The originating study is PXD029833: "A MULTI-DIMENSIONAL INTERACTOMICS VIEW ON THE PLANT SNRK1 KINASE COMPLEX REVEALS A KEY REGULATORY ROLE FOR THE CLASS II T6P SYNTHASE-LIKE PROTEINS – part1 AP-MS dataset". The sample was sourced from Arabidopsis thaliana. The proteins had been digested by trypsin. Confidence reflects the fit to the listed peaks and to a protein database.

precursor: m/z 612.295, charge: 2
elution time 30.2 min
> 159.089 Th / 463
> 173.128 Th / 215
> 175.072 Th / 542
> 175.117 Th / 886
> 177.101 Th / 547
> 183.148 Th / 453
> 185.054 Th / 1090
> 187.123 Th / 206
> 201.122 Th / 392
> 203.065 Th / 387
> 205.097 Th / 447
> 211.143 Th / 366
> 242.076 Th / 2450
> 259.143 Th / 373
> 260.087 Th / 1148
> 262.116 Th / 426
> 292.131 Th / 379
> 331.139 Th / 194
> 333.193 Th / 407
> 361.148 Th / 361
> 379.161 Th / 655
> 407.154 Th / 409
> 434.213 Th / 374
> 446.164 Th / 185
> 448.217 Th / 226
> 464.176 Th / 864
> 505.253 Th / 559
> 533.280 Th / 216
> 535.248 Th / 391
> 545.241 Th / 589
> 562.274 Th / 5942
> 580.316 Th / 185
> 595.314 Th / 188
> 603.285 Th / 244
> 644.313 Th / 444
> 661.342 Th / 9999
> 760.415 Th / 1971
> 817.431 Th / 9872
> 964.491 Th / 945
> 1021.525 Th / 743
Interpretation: DSGFGVVGAQMR (99%)
Modifications: none; Cleavages seen: 9 of 11; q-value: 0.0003; Protein: Zinc finger protein GIS3 (GIS3, Q9C9H1); Position in protein: 194-205; Precursor neutral mass: 1222.575 Da; Residues whose order the peaks leave open: D1-S2, Q10-M11
Labelled peaks:
> 159.089 Th / 463 = n/a
> 173.128 Th / 215 = n/a
> 175.072 Th / 542 = a2
> 175.117 Th / 886 = y1
> 177.101 Th / 547 = int GF-CO
> 183.148 Th / 453 = n/a
> 185.054 Th / 1090 = b2-H2O
> 187.123 Th / 206 = n/a
> 201.122 Th / 392 = n/a
> 203.065 Th / 387 = b2
> 205.097 Th / 447 = int GF
> 211.143 Th / 366 = n/a
> 242.076 Th / 2450 = b3-H2O
> 259.143 Th / 373 = n/a
> 260.087 Th / 1148 = b3
> 262.116 Th / 426 = int GFG
> 292.131 Th / 379 = n/a
> 331.139 Th / 194 = int AQM
> 333.193 Th / 407 = n/a
> 361.148 Th / 361 = n/a
> 379.161 Th / 655 = a4
> 407.154 Th / 409 = b4
> 434.213 Th / 374 = y3
> 446.164 Th / 185 = b5-H2O
> 448.217 Th / 226 = n/a
> 464.176 Th / 864 = b5
> 505.253 Th / 559 = y4
> 533.280 Th / 216 = n/a
> 535.248 Th / 391 = n/a
> 545.241 Th / 589 = n/a
> 562.274 Th / 5942 = y5
> 580.316 Th / 185 = n/a
> 595.314 Th / 188 = n/a
> 603.285 Th / 244 = precursor-H2O²⁺
> 644.313 Th / 444 = n/a
> 661.342 Th / 9999 = y6
> 760.415 Th / 1971 = y7
> 817.431 Th / 9872 = y8
> 964.491 Th / 945 = y9
> 1021.525 Th / 743 = y10